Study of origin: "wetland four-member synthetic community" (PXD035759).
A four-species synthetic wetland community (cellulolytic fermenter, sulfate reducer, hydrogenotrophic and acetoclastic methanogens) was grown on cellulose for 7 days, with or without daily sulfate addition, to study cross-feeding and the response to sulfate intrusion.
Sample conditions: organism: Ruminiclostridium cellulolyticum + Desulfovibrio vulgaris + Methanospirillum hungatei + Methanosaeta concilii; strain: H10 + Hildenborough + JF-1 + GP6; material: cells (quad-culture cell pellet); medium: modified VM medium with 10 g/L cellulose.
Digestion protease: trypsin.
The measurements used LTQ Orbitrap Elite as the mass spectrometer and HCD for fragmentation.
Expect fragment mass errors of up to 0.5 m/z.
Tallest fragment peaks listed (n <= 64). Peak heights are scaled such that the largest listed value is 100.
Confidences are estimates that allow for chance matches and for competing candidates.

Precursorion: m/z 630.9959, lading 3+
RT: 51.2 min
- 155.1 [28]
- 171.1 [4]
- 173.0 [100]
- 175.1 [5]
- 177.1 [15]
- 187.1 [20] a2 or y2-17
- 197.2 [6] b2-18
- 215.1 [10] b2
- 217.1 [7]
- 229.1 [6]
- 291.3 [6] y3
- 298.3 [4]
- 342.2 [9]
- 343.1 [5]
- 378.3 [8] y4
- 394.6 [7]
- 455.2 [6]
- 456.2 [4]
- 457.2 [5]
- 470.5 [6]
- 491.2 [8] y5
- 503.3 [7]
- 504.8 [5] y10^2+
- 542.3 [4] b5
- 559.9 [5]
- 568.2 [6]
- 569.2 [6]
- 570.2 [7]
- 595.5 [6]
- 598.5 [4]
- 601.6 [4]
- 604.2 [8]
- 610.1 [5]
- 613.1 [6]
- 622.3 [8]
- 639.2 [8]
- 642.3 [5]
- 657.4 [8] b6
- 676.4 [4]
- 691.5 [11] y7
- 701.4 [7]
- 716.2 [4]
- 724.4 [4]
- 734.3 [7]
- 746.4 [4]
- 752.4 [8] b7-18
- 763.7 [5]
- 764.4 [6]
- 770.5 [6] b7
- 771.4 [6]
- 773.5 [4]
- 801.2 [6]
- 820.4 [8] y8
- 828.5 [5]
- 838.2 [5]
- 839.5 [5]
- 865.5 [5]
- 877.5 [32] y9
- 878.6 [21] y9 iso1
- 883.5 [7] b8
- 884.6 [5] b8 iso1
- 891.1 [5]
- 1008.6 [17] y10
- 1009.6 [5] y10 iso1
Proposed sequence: ITTPEDLIMGESLLSSGK, probability 99%
PTMs: none
Formula: C81H139N19O30S
Theoretical neutral mass: 1889.9656 Da
Precursor mass error: +0.1 ppm
Explained intensity: 34%
Bonds covered: 11 of 17
Species: Ruminiclostridium cellulolyticum
Precursor neutral mass: 1889.966 Da
Order not shown by the fragments: I1-T2, T3-E5, S12-L13, S16-K18